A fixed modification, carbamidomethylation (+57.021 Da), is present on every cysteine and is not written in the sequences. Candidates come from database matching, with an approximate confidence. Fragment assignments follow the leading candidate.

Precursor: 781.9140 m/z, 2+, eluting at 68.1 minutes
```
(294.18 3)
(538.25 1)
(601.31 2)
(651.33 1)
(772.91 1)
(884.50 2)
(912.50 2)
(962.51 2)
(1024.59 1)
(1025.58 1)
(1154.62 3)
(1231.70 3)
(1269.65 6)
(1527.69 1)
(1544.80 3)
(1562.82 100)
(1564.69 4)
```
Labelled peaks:
y2 294.18
y4 538.25
b5 601.31
y5 651.33
precursor-H2O++ 772.91
a8 884.50
b8 912.50
y8 962.51
b9 1025.58
b10 1154.62
y10 1231.70
b11 1269.65
precursor 1562.82
Ranked matches:
- AMELRPTLIEDFK (confidence 0.99)
Modified residues: none; Elemental formula: C70H115N17O21S; Mass error: -2.5 ppm; Cleavages seen: 6 of 12; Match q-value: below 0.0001; Precursor neutral mass: 1561.813 Da; Stretches of unproven order: A1-E3, L4-R5, P6-L8, F12-K13

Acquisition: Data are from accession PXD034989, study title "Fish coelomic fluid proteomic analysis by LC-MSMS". The digestion used trypsin. The data come from timsTOF Pro.